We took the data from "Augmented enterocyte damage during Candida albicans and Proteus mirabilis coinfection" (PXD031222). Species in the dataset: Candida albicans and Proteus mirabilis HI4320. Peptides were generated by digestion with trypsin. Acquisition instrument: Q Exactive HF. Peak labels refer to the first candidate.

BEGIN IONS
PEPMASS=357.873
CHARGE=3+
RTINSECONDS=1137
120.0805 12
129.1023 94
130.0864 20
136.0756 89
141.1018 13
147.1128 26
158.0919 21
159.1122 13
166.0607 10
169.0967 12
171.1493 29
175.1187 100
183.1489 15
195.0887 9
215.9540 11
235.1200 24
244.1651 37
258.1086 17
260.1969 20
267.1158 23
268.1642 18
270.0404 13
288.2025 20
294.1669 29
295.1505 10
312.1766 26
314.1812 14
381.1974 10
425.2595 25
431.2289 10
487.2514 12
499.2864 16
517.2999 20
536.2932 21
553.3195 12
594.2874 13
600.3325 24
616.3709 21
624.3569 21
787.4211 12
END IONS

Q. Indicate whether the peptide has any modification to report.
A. Modifications to report: none.

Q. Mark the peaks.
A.
136.0756 → imm Y
158.0919 → y_1-NH3
169.0967 → b_2-NH3
175.1187 → y_1
268.1642 → b_3-NH3
294.1669 → y_2-H2O
295.1505 → y_2-NH3
312.1766 → y_2
425.2595 → y_3
431.2289 → b_4-NH3
536.2932 → y_4-NH3
553.3195 → y_4
624.3569 → y_5
787.4211 → y_6

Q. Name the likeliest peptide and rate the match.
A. KGVYAQLHR - 99%

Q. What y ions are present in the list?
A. y1, y2, y3, y4, y5 and y6.

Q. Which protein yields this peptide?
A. Lipid A export ATP-binding/permease protein (msbA, B4ET30, Proteus mirabilis), residues 568 to 576.

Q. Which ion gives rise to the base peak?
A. The signal at m/z 175.1187 is annotated y_1: the last residue (R), charge 1+.

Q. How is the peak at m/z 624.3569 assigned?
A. m/z 624.3569 is identified as y_5, representing the last 5 residues (AQLHR), charge 1+.